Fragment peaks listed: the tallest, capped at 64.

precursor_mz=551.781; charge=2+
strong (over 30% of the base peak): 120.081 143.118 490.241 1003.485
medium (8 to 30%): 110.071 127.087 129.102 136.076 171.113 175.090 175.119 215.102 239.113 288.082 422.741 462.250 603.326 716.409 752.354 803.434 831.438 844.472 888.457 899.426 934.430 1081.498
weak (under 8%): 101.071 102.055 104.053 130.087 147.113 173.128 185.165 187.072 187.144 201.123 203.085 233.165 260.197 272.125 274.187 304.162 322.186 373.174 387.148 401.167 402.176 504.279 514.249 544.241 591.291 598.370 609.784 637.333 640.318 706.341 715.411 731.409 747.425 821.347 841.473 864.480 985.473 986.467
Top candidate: VN[Deamidated]GDLIWER
Confidence: secure
Modified residues: deamidation on N2
Chemical formula: C49H75N13O16
Monoisotopic mass: 1101.5455 Da
Explained intensity: 39%
Cleavages seen: 8 of 8
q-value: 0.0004
Residues whose order the peaks leave open: none
Explained peaks:
  175.119 y1
  304.162 y2
  490.241 y3
  603.326 y4
  716.409 y5
  831.438 y6
  888.457 y7
  1003.485 y8
  215.102 b2
  272.125 b3
  387.148 b4
  985.473 y8-H2O
  986.467 y8-NH3
  288.082 N[Deamidated]GD internal
  401.167 N[Deamidated]GDL internal
  102.055 immonium E

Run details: Enzyme used for proteolysis: trypsin. Fragmentation by HCD; spectra measured on Orbitrap Exploris 480.